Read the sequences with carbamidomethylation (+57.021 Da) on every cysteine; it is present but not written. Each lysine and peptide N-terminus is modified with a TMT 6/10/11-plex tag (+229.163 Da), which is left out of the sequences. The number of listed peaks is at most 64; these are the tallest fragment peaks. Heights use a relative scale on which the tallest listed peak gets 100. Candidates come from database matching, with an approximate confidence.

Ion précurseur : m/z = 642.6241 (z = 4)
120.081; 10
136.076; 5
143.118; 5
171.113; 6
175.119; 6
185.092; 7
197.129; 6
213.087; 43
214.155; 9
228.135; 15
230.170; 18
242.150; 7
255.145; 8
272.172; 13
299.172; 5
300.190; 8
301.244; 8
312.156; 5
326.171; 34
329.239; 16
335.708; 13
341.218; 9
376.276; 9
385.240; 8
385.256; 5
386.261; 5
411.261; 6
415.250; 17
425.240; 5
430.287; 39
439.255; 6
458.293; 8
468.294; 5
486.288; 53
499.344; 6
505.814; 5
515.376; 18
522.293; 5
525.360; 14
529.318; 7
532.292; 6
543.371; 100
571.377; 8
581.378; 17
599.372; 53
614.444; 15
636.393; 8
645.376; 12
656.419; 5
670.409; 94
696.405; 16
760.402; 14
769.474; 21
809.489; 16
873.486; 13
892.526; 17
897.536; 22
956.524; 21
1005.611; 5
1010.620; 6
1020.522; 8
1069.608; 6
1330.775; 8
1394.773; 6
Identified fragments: 175.119 (y1), 272.172 (y2), 385.256 (y3), 532.292 (y4), 645.376 (y5), 760.402 (y6), 873.486 (y7), 1020.522 (y8), 415.250 (b2), 486.288 (b3), 599.372 (b4), 670.409 (b5), 769.474 (b6), 897.536 (b7), 1010.620 (b8), 255.145 (y2-NH3), 468.294 (y4-CH4SO), 581.378 (y5-CH4SO), 696.405 (y6-CH4SO), 809.489 (y7-CH4SO), 956.524 (y8-CH4SO), 1069.608 (y9-CH4SO), 1394.773 (y12-CH4SO), 458.293 (a3), 571.377 (a4), 299.172 (internal AVQ), 312.156 (internal VPD), 326.171 (internal PDL), 341.218 (internal VQL), 425.240 (internal LVPD), 439.255 (internal PDLI), 230.170 (whole tag)
Peptide candidates:
1. GQALAVQLVPDLIM[Oxidation]LDLM[Oxidation]LPR 90%
Modifications: oxidation on M14 and oxidation on M18 | Formula: C112[13C]4H200N27[15N]O32S2 | Monoisotopic mass: 2566.4429 Da | Intensity explained: 55% | Cleavages seen: 15 of 20 | From protein: DNA-binding dual master transcriptional regulator RpaA (rpaA, Q31S42) | Location: 38-58 | Taxon: Synechococcus elongatus | Measured neutral mass: 2566.467 Da

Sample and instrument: Organism of origin: Synechococcus elongatus PCC 7942 = FACHB-805. Experimental condition: strain: PCC 7942; method: TMT labelling, nanoLC-MS/MS Q Exactive HF-X, HCD DDA; mixed conditions: uninduced, 2 h induced, 4 h induced degron system (3 replicates each). The enzyme used for digestion was trypsin.